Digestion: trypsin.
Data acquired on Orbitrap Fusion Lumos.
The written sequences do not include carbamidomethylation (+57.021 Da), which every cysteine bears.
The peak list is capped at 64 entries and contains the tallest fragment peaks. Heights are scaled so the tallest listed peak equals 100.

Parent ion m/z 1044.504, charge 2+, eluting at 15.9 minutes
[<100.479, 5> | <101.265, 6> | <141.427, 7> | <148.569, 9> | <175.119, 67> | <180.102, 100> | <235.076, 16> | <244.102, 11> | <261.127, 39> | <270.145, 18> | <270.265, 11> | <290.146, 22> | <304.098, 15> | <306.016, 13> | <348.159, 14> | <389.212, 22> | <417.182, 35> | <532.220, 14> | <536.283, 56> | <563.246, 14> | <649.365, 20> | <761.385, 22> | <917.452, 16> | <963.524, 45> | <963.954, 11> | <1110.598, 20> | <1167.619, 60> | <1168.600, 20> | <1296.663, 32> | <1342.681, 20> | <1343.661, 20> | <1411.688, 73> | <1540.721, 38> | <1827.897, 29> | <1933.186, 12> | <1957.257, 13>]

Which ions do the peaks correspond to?
175.119 y1 +R
290.146 y2 +D
389.212 y3 +V
536.283 y4 +F
649.365 y5 +L
963.524 y8 +SNL
1110.598 y9 +F
1167.619 y10 +G
1296.663 y11 +E
1411.688 y12 +D
1540.721 y13 +E
1827.897 y16 +SSL
261.127 b2 +IM[+15.9949]
348.159 b3 +S
417.182 b4-H2O
235.076 int. M[+15.9949]S

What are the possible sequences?
IM[+15.9949]SSLEDEGFSNLLFVDR
Conf.: firm

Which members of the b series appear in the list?
b2 and b3.

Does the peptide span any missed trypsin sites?
There are none.

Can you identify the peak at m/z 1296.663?
Peak at m/z 1296.663, assigned y11: the last 11 residues (EGFSNLLFVDR), charge 1+.